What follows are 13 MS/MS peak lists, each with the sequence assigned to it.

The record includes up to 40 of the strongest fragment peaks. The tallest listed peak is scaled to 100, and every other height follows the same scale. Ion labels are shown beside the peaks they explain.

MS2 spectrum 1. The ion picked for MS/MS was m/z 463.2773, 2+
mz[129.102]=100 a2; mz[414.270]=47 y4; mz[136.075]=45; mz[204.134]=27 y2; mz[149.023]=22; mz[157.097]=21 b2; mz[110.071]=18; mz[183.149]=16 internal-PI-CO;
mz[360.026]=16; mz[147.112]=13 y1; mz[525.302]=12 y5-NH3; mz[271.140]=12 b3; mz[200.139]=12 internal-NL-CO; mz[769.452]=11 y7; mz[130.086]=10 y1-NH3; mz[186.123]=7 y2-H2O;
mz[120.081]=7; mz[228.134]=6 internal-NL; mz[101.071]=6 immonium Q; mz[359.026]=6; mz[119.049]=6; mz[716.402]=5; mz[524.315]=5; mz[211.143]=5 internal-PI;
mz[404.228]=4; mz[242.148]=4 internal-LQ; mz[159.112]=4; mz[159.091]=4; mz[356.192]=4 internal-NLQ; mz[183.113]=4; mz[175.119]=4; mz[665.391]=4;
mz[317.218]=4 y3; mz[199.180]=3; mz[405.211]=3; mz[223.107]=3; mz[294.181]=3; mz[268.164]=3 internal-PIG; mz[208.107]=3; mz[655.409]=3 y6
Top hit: GVNLQPIGK (secure, 99%)
Bonds covered: 6 of 8

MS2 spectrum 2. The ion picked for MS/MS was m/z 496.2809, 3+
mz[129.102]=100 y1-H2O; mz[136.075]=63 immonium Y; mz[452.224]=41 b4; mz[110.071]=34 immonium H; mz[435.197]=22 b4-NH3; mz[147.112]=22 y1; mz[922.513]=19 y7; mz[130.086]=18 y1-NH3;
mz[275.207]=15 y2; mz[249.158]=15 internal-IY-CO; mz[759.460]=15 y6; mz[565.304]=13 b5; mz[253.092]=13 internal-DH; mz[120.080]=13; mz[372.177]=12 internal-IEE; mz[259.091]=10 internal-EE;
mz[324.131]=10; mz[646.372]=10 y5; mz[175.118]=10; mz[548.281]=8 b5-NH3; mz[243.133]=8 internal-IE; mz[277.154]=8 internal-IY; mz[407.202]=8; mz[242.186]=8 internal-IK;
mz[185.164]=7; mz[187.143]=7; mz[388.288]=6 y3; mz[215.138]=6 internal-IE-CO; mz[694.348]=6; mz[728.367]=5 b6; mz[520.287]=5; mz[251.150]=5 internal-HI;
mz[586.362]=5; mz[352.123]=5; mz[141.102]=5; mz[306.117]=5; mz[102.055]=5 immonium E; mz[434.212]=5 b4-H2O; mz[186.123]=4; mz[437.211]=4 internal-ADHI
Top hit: KADHIYIEEIKK (secure, 99%)
Bonds covered: 7 of 11

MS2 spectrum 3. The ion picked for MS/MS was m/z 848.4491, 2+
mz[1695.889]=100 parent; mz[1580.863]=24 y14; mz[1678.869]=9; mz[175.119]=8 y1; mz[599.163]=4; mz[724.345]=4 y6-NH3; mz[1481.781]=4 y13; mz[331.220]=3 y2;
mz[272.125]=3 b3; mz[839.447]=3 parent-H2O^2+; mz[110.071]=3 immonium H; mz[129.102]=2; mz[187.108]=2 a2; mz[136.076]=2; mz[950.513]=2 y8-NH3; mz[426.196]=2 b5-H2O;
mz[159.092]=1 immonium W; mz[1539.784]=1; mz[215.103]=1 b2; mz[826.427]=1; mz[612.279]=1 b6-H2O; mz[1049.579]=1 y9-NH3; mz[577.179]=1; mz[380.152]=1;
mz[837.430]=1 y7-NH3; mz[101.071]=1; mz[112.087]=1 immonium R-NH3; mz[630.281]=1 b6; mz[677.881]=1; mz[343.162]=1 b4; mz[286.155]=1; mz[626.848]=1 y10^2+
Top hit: DVGATWVILGHSERR (secure, 99%)
Bonds covered: 8 of 14

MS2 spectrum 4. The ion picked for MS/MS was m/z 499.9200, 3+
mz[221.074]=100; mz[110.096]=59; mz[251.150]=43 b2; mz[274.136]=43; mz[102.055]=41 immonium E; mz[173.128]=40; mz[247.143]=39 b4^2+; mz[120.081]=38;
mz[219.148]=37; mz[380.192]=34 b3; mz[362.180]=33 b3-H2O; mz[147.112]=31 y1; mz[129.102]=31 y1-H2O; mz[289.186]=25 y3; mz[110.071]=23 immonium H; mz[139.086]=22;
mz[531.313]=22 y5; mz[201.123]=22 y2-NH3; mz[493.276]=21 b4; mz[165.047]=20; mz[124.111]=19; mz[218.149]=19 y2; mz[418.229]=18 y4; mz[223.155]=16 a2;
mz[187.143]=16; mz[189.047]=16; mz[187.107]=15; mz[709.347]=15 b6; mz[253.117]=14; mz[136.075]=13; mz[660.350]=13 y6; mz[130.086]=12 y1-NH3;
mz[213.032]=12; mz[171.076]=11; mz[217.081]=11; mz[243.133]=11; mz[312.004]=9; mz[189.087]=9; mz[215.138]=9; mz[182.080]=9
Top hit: HLEITDEEIEAAK (secure, 99%)
Bonds covered: 10 of 12

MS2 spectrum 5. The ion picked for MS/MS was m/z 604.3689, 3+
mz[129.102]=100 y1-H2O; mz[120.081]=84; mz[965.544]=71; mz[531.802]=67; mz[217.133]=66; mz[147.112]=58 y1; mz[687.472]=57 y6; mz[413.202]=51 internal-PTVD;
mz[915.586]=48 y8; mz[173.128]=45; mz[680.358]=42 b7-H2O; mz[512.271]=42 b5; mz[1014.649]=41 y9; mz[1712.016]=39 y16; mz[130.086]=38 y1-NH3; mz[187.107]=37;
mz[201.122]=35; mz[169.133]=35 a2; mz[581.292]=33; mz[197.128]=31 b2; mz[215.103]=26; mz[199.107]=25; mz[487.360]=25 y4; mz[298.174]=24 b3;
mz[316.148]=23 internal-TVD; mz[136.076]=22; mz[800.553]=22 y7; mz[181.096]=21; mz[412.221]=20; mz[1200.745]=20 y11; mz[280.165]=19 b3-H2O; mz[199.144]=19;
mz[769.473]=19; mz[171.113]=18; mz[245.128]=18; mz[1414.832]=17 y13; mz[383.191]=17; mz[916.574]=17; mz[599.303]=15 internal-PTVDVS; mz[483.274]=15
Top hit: VPTVDVSVVDLTVKLVK (secure, 99%)
Bonds covered: 12 of 16

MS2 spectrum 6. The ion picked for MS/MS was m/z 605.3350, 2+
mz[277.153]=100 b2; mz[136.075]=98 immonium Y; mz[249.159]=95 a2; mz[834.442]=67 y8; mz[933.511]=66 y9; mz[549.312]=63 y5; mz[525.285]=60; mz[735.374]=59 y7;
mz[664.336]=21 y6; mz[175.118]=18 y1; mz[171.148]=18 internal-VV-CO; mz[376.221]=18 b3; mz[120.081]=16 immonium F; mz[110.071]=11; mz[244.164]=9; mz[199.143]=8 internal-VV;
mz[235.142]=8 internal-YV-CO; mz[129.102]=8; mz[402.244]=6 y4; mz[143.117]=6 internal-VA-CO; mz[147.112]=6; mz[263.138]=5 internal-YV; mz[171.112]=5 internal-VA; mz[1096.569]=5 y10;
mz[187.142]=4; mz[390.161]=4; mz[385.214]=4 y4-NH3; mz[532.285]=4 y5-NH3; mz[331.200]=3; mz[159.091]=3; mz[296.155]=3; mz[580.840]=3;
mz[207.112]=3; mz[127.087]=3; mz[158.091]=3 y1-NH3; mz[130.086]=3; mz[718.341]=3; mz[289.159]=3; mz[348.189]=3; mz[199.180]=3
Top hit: LYVVADFGGLR (secure, 99%)
Bonds covered: 8 of 10

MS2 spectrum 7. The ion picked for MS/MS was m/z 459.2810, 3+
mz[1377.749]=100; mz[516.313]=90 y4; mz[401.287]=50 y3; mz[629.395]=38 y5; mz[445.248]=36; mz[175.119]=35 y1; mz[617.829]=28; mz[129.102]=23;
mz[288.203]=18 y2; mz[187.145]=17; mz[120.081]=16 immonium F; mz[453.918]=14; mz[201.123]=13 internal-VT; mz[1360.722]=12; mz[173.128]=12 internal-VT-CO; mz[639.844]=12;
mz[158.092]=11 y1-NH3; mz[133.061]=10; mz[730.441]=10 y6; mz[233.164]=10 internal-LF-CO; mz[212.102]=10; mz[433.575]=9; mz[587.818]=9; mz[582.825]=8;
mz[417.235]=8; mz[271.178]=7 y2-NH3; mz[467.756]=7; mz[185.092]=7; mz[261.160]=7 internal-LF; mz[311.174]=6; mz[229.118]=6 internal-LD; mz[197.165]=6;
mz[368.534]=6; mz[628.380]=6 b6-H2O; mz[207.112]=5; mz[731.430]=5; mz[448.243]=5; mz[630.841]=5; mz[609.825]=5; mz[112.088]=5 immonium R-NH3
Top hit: KLFGVTTLDILR (secure, 99%)
Bonds covered: 6 of 11

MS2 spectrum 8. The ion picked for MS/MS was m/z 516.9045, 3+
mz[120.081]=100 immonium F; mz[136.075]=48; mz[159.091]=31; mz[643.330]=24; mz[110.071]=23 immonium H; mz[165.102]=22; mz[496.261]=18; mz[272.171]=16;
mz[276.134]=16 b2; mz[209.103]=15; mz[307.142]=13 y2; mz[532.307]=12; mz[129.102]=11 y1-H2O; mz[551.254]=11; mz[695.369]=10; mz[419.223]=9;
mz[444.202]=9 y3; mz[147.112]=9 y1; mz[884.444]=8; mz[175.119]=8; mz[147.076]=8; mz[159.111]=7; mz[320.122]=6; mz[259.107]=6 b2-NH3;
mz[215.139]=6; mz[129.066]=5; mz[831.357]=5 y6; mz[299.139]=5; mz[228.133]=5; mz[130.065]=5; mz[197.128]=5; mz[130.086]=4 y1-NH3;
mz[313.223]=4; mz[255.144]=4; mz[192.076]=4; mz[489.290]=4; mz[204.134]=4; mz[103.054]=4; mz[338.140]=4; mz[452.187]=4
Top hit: FQINSQNC[+57.0215]IHC[+57.0215]K (probable, 90%)
Bonds covered: 5 of 11

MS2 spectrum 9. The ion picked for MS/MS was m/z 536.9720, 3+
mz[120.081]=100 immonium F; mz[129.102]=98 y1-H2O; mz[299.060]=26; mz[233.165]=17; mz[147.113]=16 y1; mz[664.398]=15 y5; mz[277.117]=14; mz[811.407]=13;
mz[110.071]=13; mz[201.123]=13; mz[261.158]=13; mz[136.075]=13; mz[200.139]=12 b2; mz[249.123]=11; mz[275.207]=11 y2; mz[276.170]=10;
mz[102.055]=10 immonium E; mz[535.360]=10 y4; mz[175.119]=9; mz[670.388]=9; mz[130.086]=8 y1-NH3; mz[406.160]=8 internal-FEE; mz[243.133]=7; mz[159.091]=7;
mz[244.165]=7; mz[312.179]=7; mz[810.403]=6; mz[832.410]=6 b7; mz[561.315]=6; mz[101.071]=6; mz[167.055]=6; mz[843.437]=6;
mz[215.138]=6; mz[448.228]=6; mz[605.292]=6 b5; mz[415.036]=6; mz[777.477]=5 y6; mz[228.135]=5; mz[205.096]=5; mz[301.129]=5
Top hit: AKFEELNIELFKK (secure, 99%)
Bonds covered: 7 of 12

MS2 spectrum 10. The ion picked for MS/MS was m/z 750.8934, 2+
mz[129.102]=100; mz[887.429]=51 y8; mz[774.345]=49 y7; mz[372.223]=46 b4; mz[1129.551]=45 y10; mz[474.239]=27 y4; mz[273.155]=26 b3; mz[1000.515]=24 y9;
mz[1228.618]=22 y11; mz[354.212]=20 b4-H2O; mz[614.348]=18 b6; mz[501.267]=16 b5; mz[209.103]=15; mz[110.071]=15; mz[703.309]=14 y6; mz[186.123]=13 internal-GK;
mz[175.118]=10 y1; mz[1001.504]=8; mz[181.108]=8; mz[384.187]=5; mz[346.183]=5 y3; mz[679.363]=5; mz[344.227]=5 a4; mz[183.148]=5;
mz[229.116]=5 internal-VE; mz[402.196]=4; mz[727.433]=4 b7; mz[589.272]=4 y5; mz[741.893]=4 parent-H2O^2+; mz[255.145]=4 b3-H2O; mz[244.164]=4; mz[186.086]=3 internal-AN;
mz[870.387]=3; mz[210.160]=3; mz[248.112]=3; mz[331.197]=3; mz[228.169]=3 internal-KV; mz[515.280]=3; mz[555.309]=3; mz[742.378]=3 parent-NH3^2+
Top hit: SGKVEILANDQGNR (secure, 99%)
Bonds covered: 10 of 13

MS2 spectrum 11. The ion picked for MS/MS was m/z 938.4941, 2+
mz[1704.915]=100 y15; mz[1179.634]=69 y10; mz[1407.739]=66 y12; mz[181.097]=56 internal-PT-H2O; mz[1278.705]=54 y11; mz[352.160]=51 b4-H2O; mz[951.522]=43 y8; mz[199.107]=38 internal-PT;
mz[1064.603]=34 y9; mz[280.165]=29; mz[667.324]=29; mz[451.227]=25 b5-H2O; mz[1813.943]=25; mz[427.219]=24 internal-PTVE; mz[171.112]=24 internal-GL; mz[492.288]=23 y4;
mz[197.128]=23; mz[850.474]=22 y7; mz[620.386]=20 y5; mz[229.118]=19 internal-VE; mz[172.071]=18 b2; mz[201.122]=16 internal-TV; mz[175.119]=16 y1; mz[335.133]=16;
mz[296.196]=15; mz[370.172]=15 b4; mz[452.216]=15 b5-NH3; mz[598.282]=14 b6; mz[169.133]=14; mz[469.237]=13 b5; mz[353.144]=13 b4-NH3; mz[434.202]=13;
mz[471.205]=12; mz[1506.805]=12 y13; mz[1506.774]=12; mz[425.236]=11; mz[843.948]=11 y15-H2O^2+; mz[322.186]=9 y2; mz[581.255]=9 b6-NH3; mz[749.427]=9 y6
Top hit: GNPTVEVDLTTEKGLFR (secure, 99%)
Bonds covered: 13 of 16

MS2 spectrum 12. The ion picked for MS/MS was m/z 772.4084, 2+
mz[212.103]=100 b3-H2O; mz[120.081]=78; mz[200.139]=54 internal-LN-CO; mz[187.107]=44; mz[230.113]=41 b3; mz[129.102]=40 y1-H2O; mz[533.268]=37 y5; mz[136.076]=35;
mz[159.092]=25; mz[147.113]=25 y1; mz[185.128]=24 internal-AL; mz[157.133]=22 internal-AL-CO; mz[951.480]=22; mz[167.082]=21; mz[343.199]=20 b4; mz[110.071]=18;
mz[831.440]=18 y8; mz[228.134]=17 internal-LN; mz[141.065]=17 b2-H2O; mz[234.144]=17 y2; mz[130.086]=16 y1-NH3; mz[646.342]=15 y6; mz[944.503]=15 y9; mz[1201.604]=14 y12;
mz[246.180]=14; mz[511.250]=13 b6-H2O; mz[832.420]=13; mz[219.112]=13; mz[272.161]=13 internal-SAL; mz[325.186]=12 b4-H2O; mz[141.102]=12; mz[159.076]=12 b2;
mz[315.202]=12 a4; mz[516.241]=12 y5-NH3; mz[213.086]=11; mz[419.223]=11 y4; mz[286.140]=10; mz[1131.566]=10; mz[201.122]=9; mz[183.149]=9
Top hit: ASALADALNAINNASK (secure, 99%)
Bonds covered: 10 of 15

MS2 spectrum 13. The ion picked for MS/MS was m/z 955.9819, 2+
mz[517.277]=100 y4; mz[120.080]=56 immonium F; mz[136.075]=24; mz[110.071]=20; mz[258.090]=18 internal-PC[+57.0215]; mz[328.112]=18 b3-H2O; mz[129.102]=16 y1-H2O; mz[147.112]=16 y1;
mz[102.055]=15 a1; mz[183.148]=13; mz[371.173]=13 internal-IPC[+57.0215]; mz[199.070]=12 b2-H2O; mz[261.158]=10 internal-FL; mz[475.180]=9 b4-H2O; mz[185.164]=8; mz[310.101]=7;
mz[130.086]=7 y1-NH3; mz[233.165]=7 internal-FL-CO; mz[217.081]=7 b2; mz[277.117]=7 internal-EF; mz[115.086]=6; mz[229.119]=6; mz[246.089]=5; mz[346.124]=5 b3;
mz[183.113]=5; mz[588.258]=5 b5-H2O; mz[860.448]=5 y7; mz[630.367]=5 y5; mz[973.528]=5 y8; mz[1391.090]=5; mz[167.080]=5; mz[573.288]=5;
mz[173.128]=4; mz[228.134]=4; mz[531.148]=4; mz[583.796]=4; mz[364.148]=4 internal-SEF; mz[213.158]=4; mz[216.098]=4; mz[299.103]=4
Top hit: ESEFLFNAIETIPC[+57.0215]IK (probable, 90%)
Bonds covered: 7 of 15

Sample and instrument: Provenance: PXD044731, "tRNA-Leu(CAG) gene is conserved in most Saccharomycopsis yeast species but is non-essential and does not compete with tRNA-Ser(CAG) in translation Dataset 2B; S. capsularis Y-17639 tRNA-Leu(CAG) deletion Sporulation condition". Biological source: Saccharomycopsis capsularis. Digest: trypsin. Acquisition instrument: Q Exactive. Fragments with a clear isotope pattern were recalculated as singly charged ions.